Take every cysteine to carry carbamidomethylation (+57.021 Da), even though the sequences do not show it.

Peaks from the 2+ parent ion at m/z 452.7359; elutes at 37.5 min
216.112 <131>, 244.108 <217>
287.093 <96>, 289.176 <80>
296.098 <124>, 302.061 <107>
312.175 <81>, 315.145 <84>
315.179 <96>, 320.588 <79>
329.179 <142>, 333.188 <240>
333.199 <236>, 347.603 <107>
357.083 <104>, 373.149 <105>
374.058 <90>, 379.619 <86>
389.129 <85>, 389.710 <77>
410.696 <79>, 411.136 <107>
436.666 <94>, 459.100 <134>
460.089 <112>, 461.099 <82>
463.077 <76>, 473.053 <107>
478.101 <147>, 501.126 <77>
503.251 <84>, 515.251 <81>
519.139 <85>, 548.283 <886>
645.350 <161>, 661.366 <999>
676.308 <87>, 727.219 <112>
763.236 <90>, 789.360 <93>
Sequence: GWISQWK, probability 85%
PTMs: none
Elemental formula: C44H61N11O10
Monoisotopic mass: 903.4603 Da
Precursor error: -3.4 ppm
Cleavages seen: 3 of 6
Protein: Citrate synthase (CCNA_01983, A0A0H3C985)
Residues: 389-395
Organism: Caulobacter vibrioides
Measured neutral mass: 903.457 Da
Order not fixed by the main ion series: G1-W2, S4-Q5, W6-K7
Peaks accounted for: 216.112 a2 | 244.108 b2 | 315.145 QW internal | 315.179 y2-H2O | 333.188 y2 | 548.283 y4 | 661.366 y5

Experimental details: Sampled organism(s): Caulobacter vibrioides NA1000. Conditions of this sample: strain: NA1000; material: whole cells. The proteins underwent trypsin digestion. Tandem mass spectra were obtained on timsTOF Pro.